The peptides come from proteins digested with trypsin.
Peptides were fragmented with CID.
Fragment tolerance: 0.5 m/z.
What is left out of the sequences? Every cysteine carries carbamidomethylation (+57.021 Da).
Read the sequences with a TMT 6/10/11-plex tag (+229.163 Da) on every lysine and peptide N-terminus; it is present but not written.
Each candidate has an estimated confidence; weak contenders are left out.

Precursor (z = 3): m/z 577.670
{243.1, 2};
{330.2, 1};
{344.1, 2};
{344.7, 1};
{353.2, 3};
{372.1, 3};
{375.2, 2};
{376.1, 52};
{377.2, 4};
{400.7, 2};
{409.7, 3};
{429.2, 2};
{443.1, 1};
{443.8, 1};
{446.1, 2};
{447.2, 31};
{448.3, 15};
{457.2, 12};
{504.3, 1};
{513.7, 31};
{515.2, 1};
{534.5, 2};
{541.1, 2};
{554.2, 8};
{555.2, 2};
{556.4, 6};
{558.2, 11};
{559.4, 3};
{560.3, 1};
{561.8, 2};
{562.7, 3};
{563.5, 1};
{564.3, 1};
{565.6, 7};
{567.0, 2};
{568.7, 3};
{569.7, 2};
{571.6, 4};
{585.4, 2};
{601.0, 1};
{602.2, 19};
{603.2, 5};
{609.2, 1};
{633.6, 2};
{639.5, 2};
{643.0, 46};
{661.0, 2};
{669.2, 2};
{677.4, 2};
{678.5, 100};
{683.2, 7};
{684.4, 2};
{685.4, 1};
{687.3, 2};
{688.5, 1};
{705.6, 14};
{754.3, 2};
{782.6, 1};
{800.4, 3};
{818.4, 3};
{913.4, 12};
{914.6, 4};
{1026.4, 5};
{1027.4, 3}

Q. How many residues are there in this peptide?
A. Residue count: 12.

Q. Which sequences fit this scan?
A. SEGVPTILEEAK, probability 99%

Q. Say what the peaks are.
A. b11(2+) at 678.5 | y1 at 376.1 | b10(2+) at 643.0 | y2 at 447.2 | b8(2+) at 513.7 | b4 at 602.2 | b7 at 913.4 | b7(2+) or y6-H2O(2+) at 457.2 | y3-H2O at 558.2 | y8-H2O(2+) at 556.4 | b8 at 1026.4 | b4 13C at 603.2 | b7 13C at 914.6 | y1 13C at 377.2 | y5(2+) at 409.7 | y4(2+) at 353.2 | y5 at 818.4 | b8 13C at 1027.4

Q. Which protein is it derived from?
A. Protein diaphanous homolog 1 (Diaph1, O08808, Mus musculus), residues 1237 to 1248.

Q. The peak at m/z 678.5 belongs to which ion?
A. m/z 678.5 is identified as b11(2+), representing the first 11 residues (SEGVPTILEEA), charge 2+.